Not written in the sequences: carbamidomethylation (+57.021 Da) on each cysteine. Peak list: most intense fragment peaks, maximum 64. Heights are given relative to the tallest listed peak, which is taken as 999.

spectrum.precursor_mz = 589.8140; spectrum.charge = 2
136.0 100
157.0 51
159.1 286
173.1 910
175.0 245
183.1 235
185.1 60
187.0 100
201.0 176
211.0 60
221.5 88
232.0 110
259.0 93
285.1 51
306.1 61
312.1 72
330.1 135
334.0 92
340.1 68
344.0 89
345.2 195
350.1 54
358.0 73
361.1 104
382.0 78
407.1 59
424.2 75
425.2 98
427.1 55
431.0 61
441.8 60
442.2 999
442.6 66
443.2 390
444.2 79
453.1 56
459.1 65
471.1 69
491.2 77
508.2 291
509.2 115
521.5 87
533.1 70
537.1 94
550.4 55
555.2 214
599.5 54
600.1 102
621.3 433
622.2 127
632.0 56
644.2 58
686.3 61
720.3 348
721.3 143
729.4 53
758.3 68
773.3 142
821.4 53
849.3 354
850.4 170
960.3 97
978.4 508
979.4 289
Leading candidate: SLEEVIFWR
Assignment confidence: firm, 99%
Mods: none
Mass error: +0.2 ppm
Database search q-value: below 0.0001
Source protein: Ribosomal protein L11 methyltransferase (prmA, Q10X25)
Residues the ladder does not order: S1-L2
Fragment assignments: 175.0 = y1 | 361.1 = y2 | 508.2 = y3 | 621.3 = y4 | 720.3 = y5 | 849.3 = y6 | 425.2 = y6++ | 978.4 = y7 | 201.0 = b2 | 330.1 = b3 | 459.1 = b4 | 157.0 = y1-H2O | 344.0 = y2-NH3 | 491.2 = y3-NH3 | 960.3 = y7-H2O | 183.1 = b2-H2O | 312.1 = b3-H2O | 173.1 = a2 | 159.1 = W immonium | 509.2 = y3 M+1 | 622.2 = y4 M+1 | 721.3 = y5 M+1 | 850.4 = y6 M+1 | 979.4 = y7 M+1

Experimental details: The sample under study is from Trichodesmium erythraeum IMS101. The sample: strain: IMS101. The protease here was trypsin. Which instrument? Orbitrap Fusion. Fragment tolerance: 0.5 m/z.